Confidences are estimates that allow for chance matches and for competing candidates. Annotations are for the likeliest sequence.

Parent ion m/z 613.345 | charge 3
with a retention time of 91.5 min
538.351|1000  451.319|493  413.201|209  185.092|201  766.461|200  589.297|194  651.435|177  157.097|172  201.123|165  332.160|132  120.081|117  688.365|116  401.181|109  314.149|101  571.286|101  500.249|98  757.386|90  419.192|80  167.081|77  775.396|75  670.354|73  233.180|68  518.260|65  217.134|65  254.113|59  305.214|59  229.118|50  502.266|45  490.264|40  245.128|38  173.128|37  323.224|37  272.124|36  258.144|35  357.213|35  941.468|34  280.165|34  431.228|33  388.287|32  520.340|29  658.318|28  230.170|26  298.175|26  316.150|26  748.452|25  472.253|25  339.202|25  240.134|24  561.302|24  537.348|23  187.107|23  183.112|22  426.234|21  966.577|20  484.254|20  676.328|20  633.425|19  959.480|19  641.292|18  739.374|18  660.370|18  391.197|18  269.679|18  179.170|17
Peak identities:
451.319 y1 +K(+304.21)
538.351 y2 +S
269.679 y2(2+)
651.435 y3 +L
766.461 y4 +D
966.577 y6 +SL
185.092 b2 +SP
332.160 b3 +F
419.192 b4 +S
518.260 b5 +V
589.297 b6 +A
688.365 b7 +V
775.396 b8 +S
959.480 b10 +PS
520.340 y2-H2O
633.425 y3-H2O
748.452 y4-H2O
167.081 b2-H2O
314.149 b3-H2O
401.181 b4-H2O
500.249 b5-H2O
571.286 b6-H2O
670.354 b7-H2O
757.386 b8-H2O
941.468 b10-H2O
157.097 a2
391.197 a4
490.264 a5
561.302 a6
660.370 a7
173.128 int(SL-CO)
183.112 int(SL-H2O)
187.107 int(SV)
201.123 int(SL)
217.134 int(PF-CO)
229.118 int(LD)
240.134 int(SVA-H2O)
245.128 int(PF)
254.113 int(SPS-H2O)
258.144 int(SVA)
272.124 int(SPS)
280.165 int(PSL-H2O)
298.175 int(PSL)
316.150 int(SLD)
357.213 int(SVAV)
413.201 int(PSLD)
431.228 int(PFSV)
502.266 int(PFSVA)
120.081 Imm-F
305.214 tag ion
Peptide: SPFSVAVSPSLDLSK(+304.21)
Probability correct: 0.99
Modifications: a TMTpro tag on K15 | Chemical formula: C77[13C]7H137N17[15N]2O26 | Matched intensity: 93% | Cleavages seen: 13 of 14 | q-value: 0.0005 | Source protein: Filamin-A (FLNA, P21333) | Neutral mass: 1837.013 Da

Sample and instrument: Origin (species): Homo sapiens. The peptides come from proteins digested with trypsin. Recorded with HCD fragmentation (instrument: Orbitrap Exploris 480).